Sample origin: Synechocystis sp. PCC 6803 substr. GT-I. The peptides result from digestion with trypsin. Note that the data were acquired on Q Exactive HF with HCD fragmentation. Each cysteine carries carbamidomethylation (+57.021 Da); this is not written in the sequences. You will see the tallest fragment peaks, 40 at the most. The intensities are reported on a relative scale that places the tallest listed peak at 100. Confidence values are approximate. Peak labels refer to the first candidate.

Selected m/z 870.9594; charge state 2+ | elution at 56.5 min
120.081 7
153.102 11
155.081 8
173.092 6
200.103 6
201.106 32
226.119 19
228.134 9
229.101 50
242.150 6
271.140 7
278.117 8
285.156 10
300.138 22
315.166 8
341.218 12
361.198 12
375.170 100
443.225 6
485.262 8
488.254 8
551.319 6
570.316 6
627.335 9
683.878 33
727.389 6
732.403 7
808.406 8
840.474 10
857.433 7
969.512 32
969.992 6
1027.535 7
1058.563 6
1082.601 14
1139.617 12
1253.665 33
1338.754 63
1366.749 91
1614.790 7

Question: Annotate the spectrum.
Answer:
375.17 y(4)+
1366.75 b(13)+
1338.75 a(13)+
229.10 internal-PM
1253.67 b(12)+
683.88 b(13)++
969.51 b(9)+
201.11 internal-PM-CO
300.14 internal-PMA
1082.60 b(10)+
361.20 b(3)+
1139.62 b(11)+
285.16 internal-IGN
840.47 b(8)+
627.34 b(12)++
228.13 internal-NL
488.25 y(5)+
485.26 b(9)++
155.08 internal-TA-H2O
278.12 y(3)+
732.40 b(14)++
120.08 imm F
727.39 b(7)+
173.09 internal-TA
570.32 b(11)++

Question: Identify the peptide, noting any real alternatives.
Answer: GFRPPTALEIGNLPMAG
Match probability: 0.99